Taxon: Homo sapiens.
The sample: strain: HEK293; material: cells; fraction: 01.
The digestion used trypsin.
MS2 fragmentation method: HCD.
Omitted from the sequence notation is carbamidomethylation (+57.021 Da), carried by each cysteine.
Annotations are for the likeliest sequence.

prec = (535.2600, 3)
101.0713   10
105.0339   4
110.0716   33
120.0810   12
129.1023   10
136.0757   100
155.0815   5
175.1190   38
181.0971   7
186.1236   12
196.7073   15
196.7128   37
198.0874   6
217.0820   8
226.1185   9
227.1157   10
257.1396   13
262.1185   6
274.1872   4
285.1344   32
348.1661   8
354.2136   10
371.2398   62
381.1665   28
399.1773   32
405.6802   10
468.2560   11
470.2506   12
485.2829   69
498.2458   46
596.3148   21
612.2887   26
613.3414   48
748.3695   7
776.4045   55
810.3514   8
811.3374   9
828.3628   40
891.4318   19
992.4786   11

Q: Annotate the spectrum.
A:
* 175.12 = y1
* 274.19 = y2
* 371.24 = y3
* 186.12 = y3^2
* 485.28 = y4
* 613.34 = y5
* 776.40 = y6
* 891.43 = y7
* 992.48 = y8
* 285.13 = b2
* 399.18 = b3
* 498.25 = b4
* 612.29 = b5
* 828.36 = b7
* 354.21 = y3-NH3
* 468.26 = y4-NH3
* 596.31 = y5-NH3
* 381.17 = b3-H2O
* 348.17 = b6-H2O^2
* 810.35 = b7-H2O
* 811.34 = b7-NH3
* 405.68 = b7-H2O^2
* 257.14 = a2
* 470.25 = a4
* 217.08 = internal-TD
* 262.12 = internal-FN
* 101.07 = Imm-Q
* 110.07 = Imm-H
* 120.08 = Imm-F
* 136.08 = Imm-Y

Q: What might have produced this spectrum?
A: HFNVNTDYQNPVR
Confidence: 99%
Other contenders: nothing close

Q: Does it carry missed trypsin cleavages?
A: No.

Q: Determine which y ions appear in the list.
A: y1, y2, y3, y4, y5, y6, y7 and y8.

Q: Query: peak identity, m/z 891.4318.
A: Peak m/z 891.4318 -> y7: the last 7 residues (DYQNPVR), charge 1+.

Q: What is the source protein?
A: Tudor domain-containing protein 3 (TDRD3, Q9H7E2), residues 474 to 486.